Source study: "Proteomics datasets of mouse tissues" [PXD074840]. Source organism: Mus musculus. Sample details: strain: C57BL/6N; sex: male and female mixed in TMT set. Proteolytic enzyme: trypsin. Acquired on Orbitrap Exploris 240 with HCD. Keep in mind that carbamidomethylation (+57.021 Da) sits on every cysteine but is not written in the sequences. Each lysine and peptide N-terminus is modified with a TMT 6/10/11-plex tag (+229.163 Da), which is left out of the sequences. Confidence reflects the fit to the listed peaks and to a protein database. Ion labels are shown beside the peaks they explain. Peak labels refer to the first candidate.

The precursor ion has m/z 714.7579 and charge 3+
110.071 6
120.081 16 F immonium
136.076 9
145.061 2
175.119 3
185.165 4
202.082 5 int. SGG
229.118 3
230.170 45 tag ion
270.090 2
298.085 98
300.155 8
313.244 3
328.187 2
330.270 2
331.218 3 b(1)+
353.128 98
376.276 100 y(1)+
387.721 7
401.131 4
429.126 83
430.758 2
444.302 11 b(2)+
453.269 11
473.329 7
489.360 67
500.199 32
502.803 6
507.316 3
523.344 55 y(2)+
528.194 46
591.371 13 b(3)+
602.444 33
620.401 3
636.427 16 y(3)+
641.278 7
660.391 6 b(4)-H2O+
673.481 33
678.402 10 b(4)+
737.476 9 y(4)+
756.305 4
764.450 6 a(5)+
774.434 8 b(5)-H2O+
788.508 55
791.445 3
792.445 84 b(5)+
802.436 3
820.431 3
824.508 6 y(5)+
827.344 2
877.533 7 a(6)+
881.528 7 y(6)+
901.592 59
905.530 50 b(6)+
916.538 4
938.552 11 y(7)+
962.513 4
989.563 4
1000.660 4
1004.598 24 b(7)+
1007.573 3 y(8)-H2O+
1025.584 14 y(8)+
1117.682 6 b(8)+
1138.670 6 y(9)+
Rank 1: TLFSNIVLSGGSTLFK (confidence 0.99)
Mods: only the fixed ones; Formula: C94[13C]8H166N20[15N]2O27; Cleavages seen: 15 of 15; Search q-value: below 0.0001; Residues the ladder does not order: none